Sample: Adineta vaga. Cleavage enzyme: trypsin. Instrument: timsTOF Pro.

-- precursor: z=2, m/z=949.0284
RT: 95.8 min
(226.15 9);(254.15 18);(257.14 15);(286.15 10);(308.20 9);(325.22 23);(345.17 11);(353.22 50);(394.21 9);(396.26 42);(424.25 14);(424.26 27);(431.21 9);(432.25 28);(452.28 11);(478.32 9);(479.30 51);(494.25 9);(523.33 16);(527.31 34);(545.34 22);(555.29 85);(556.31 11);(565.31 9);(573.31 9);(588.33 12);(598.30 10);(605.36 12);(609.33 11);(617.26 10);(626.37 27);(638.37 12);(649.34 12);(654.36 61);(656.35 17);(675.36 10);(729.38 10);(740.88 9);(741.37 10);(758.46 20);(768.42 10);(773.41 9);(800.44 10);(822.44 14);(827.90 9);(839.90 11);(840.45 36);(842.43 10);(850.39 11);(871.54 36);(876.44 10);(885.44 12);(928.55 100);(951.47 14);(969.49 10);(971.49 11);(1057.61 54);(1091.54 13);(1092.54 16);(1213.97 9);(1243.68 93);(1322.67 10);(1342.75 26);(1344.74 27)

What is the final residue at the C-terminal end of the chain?
That is arginine (R).

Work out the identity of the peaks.
226.15 a3, 254.15 b3, 325.22 a4, 353.22 b4, 424.26 b5, 432.25 y4, 545.34 y5, 555.29 b6, 626.37 a7, 654.36 b7, 758.46 y7, 822.44 y15++, 840.45 b8, 871.54 y8, 928.55 y9, 951.47 b9-H2O, 969.49 b9, 1057.61 y10, 1243.68 y11, 1342.75 y12

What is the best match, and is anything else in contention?
GPVVAMVWEGLNVITVGR [0.98]